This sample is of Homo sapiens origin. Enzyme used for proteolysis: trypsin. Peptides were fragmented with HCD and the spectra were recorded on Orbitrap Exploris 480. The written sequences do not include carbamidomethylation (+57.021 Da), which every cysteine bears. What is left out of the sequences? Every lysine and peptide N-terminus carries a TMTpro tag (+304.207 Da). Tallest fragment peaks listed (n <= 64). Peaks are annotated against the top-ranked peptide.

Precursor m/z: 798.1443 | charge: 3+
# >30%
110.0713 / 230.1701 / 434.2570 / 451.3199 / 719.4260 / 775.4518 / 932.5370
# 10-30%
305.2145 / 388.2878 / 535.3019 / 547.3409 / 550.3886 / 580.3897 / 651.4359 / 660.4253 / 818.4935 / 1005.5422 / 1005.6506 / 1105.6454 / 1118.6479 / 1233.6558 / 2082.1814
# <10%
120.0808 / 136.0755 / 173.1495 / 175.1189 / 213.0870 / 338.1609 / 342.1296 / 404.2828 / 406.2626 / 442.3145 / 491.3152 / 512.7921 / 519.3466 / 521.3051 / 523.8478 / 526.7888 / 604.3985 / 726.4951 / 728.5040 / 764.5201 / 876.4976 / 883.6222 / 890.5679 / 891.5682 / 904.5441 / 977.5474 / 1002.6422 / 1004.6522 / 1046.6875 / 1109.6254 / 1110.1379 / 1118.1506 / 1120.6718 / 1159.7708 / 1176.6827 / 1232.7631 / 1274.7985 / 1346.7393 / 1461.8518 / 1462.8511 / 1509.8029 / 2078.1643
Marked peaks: 451.3199 (y1); 883.6222 (y2); 442.3145 (y2²⁺); 1046.6875 (y3); 523.8478 (y3²⁺); 1159.7708 (y4); 580.3897 (y4²⁺); 1274.7985 (y5); 434.2570 (b1); 547.3409 (b2); 660.4253 (b3); 775.4518 (b4); 876.4976 (b5); 1005.5422 (b6); 1233.6558 (b8); 1346.7393 (b9); 1509.8029 (b10); 406.2626 (a1); 519.3466 (a2); 977.5474 (a6); 136.0755 (imm. Y); 305.2145 (whole tag)
ID: ELLDTELDLYKK
Probability: 99%
Molecular formula: C91[13C]21H185N17[15N]6O32
Calculated monoisotopic mass: 2391.4083 Da
Precursor mass error: +1.2 ppm
Matched intensity: 38%
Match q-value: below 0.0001
Taxon: Homo sapiens
Observed mass: 2391.411 Da
Residues whose order the peaks leave open: none
Further peaks fit a co-eluting peptide: VSLDVNHFAPDELTVK, charge 3, m/z 798.12; its peaks: 491.3152 (b2); 550.3886 (y2); 604.3985 (b3); 651.4359 (y3); 719.4260 (b4); 764.5201 (y4); 818.4935 (b5); 932.5370 (b6); 1105.6454 (y7); 1176.6827 (y8)